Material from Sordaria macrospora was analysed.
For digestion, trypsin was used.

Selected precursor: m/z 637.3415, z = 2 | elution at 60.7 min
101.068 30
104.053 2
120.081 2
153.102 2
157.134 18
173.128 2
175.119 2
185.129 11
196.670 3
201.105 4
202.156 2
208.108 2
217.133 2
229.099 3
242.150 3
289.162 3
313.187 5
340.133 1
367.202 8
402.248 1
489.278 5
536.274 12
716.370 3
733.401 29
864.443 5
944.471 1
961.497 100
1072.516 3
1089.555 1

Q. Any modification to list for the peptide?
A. No modifications to list.

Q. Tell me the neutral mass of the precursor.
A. 1272.668 Da, i.e. (m/z − 1.00728) × 2.

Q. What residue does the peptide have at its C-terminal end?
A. The residue is arginine (R).

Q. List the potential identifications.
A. ALQPMPFSIGGR
Posterior probability: 0.99

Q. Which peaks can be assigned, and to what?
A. 104.053 (immonium M); 120.081 (immonium F); 157.134 (a2+); 175.119 (y1+); 185.129 (b2+); 201.105 (internal PM-CO); 229.099 (internal PM); 242.150 (internal LQ); 289.162 (y3+); 313.187 (b3+); 367.202 (y7++); 402.248 (y4+); 489.278 (y5+); 536.274 (y10-H2O++); 716.370 (y7-NH3+); 733.401 (y7+); 864.443 (y8+); 944.471 (y9-NH3+); 961.497 (y9+); 1072.516 (y10-NH3+); 1089.555 (y10+)

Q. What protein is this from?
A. AAR2 protein (SMACR_02118, A0A8S8ZG97), residues 141 to 152.

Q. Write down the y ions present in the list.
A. y1, y3, y4, y5, y7, y8, y9 and y10.

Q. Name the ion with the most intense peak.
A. The signal at m/z 961.497 is annotated y9+: the last 9 residues (PMPFSIGGR), charge 1+.

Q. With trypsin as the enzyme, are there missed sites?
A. No.